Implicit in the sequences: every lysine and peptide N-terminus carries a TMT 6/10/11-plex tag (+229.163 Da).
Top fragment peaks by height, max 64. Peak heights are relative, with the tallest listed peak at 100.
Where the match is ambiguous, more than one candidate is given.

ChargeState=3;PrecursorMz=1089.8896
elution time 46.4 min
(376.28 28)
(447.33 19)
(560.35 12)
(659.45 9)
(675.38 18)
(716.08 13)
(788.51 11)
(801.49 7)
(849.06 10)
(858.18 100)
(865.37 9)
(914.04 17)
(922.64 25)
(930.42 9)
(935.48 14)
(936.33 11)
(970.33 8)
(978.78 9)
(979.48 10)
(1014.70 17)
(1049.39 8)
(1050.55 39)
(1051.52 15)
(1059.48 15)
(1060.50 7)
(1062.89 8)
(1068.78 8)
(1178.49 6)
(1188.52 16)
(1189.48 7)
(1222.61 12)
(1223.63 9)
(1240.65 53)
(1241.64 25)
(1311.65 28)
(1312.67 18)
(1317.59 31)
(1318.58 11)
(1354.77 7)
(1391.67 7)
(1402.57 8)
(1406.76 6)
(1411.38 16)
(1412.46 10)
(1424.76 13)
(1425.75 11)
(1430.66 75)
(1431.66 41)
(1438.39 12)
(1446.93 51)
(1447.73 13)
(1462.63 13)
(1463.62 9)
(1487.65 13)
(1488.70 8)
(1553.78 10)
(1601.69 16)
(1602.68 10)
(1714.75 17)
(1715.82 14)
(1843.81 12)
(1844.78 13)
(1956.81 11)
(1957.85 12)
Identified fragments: y1 +K (376.28); y2 +A (447.33); y3 +L (560.35); y4 +D (675.38); y5 +L (788.51); y6 +M(ox) (935.48); y7 +D (1050.55); y8 +W(kyn) (1240.65); y9 +A (1311.65); y10 +L (1424.76); y11 +E (1553.78); b6 (930.42); b7 +E (1059.48); b8 +E (1188.52); b9 +E (1317.59); b10 +I (1430.66); b11 +G (1487.65); b12 +N (1601.69); b13 +L (1714.75); b13(2+) (858.18); b14 +E (1843.81); b14(2+) (922.64); b15 +L (1956.81); b15(2+) (979.48); b16(2+) +A (1014.70); b21(2+) (1354.77); b22(2+) +L (1411.38); b23(2+) +A (1446.93); y8-H2O (1222.61); y10-H2O (1406.76); b13-H2O(2+) (849.06); b9(2+) or a4 (659.45); y7 iso1 (1051.52); b7 iso1 (1060.50); b8 iso1 (1189.48); y8 iso1 (1241.64); y9 iso1 (1312.67); b9 iso1 (1318.58); y10 iso1 (1425.75); b10 iso1 (1431.66); b11 iso1 (1488.70); b12 iso1 (1602.68); b13 iso1 (1715.82); b14 iso1 (1844.78); b15 iso1 (1957.85)
Plausible peptides: {"SLQENEEEEIGNLELAW(kyn)DM(ox)LDLAK": "very likely"}
PTMs: oxidation to kynurenine on W17 and oxidation on M19 | Monoisotopic mass: 3266.6270 Da | Share of listed intensity explained: 83% | Bonds covered: 18 of 23 | Protein: Nuclear autoantigenic sperm protein (NASP, P49321) | Protein positions: 503-526 | Organism: Homo sapiens | Precursor neutral mass: 3266.647 Da | Stretches of unproven order: S1-E6

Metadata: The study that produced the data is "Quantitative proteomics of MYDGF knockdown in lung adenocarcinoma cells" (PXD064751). The sample comes from Homo sapiens. Protein in TEABC, TCEP reduction, MMTS alkylation, trypsin digestion, TMT 6-plex labelling and pooling; SCX fractionation then nano reversed-phase C18 LC-MS/MS on an Orbitrap Fusion Lumos. The digestion used trypsin. Instrument used: Orbitrap Fusion Lumos. Fragmentation used: CID. The fragment scans are low resolution (about ±0.5 m/z).